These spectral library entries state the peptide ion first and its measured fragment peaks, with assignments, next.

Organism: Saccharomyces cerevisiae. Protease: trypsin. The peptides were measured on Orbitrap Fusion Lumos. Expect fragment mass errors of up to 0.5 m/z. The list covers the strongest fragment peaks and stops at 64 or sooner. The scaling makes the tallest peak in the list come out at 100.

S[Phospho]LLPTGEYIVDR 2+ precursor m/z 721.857
m/z:129.1; I:11
m/z:136.1; I:9; id:imm. Y
m/z:147.0; I:6
m/z:155.1; I:21
m/z:171.1; I:13
m/z:173.1; I:6
m/z:175.2; I:23; id:y1
m/z:183.2; I:15; id:b2-98
m/z:187.2; I:9
m/z:199.1; I:7
m/z:253.1; I:29; id:a2
m/z:265.1; I:6
m/z:268.3; I:22
m/z:269.1; I:6
m/z:281.1; I:24; id:b2
m/z:296.2; I:42; id:b3-98
m/z:297.1; I:9
m/z:366.2; I:9; id:a3
m/z:367.2; I:8
m/z:389.3; I:11; id:y3
m/z:394.1; I:13; id:b3
m/z:422.4; I:7
m/z:427.1; I:10
m/z:461.3; I:6
m/z:475.6; I:9
m/z:483.3; I:6
m/z:485.1; I:10
m/z:502.3; I:10; id:y4
m/z:506.1; I:7
m/z:511.2; I:6
m/z:516.4; I:6
m/z:522.0; I:9
m/z:525.5; I:26; id:y9^2
m/z:526.3; I:7
m/z:534.2; I:8
m/z:564.1; I:8
m/z:565.1; I:8
m/z:569.0; I:6
m/z:594.6; I:8
m/z:642.1; I:7
m/z:643.0; I:8
m/z:648.6; I:7
m/z:654.1; I:10
m/z:665.3; I:7; id:y5
m/z:675.2; I:7
m/z:690.2; I:5
m/z:707.6; I:8
m/z:709.0; I:6
m/z:711.0; I:6
m/z:785.3; I:8
m/z:811.2; I:6
m/z:851.3; I:15; id:y7
m/z:852.5; I:6
m/z:874.0; I:6
m/z:875.4; I:7
m/z:921.7; I:6
m/z:934.4; I:8; id:y8-18
m/z:952.4; I:18; id:y8
m/z:953.6; I:8
m/z:962.5; I:6
m/z:1031.5; I:6; id:y9-18
m/z:1049.6; I:100; id:y9
m/z:1050.5; I:50; id:y9 iso1
m/z:1051.6; I:14
How sure: 0.99